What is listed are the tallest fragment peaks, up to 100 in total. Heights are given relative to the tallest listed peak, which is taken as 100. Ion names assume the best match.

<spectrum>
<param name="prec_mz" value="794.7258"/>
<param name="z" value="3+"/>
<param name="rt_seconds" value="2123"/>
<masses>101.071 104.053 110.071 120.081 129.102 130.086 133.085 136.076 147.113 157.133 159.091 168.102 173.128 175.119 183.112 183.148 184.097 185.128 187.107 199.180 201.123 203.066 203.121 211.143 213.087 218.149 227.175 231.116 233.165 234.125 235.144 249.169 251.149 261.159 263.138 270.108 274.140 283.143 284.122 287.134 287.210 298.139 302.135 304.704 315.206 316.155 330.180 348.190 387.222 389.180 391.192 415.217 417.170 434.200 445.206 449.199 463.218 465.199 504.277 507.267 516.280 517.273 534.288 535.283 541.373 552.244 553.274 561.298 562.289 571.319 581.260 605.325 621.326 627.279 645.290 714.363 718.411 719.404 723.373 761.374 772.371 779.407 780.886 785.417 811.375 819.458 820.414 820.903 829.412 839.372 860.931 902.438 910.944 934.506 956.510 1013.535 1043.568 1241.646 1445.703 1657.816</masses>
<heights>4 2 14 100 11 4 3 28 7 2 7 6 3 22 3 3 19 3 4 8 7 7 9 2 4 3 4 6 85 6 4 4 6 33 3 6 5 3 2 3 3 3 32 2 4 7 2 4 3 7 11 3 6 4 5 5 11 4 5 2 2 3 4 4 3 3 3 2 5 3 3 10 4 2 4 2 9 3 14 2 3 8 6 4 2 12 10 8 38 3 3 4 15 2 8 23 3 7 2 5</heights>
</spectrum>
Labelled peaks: 175.119 -> y1 | 391.192 -> y3 | 504.277 -> y4 | 605.325 -> y5 | 718.411 -> y6 | 819.458 -> y7 | 956.510 -> y8 | 1013.535 -> y9 | 507.267 -> y9^2 | 1241.646 -> y10 | 621.326 -> y10^2 | 723.373 -> y12^2 | 780.886 -> y13^2 | 1657.816 -> y14 | 829.412 -> y14^2 | 910.944 -> y15^2 | 261.159 -> b2 | 348.190 -> b3 | 463.218 -> b4 | 562.289 -> b5 | 287.134 -> y2-NH3 | 714.363 -> y12-H2O^2 | 772.371 -> y13-NH3^2 | 820.414 -> y14-H2O^2 | 820.903 -> y14-NH3^2 | 902.438 -> y15-NH3^2 | 330.180 -> b3-H2O | 445.206 -> b4-H2O | 233.165 -> a2 | 534.288 -> a5 | 173.128 -> LS-CO internal | 183.112 -> LS-H2O internal | 201.123 -> LS internal | 203.066 -> SD internal | 213.087 -> PD internal | 235.144 -> VY-CO internal | 263.138 -> VY internal | 270.108 -> PDG internal | 284.122 -> SDV-H2O internal | 302.135 -> SDV internal | 415.217 -> LSDV internal | 465.199 -> SDVY internal | 645.290 -> PDGFK(succ) internal | 110.071 -> immonium H | 120.081 -> immonium F | 136.076 -> immonium Y
Best match: FLSDVYPDGFK(succ)GHTLTLSER (99%)
Modifications: succinylation on K11; Formula: C108H160N26O35; Calculated monoisotopic mass: 2381.1539 Da; Mass error: +0.7 ppm; Intensity explained: 72%; Bonds covered: 16 of 19; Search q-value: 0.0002; From protein: Propionyl-CoA carboxylase alpha chain, mitochondrial (Pcca, Q91ZA3); Location: 499-518; Species: Mus musculus; Observed mass: 2381.156 Da; Order taken from the database: F1-L2, G9-F10, S18-E19

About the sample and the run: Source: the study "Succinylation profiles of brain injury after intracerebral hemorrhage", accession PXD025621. Origin (species): Mus musculus. The study asks how lysine succinylation of brain proteins changes after intracerebral hemorrhage in mice. Hemorrhage was induced by collagenase injection into the left striatum, with saline-injected sham controls. Brain tissue was taken 3 days later for label-free quantitative succinylproteomics, with three biological replicates per group. Conditions of this sample: strain: C57BL/6; material: brain tissue; treatment: sham (saline injection); time: 3 days after surgery; extract: succinyllysine-enriched peptides. Protease: trypsin. The measurements used Q Exactive HF as the mass spectrometer and HCD for fragmentation.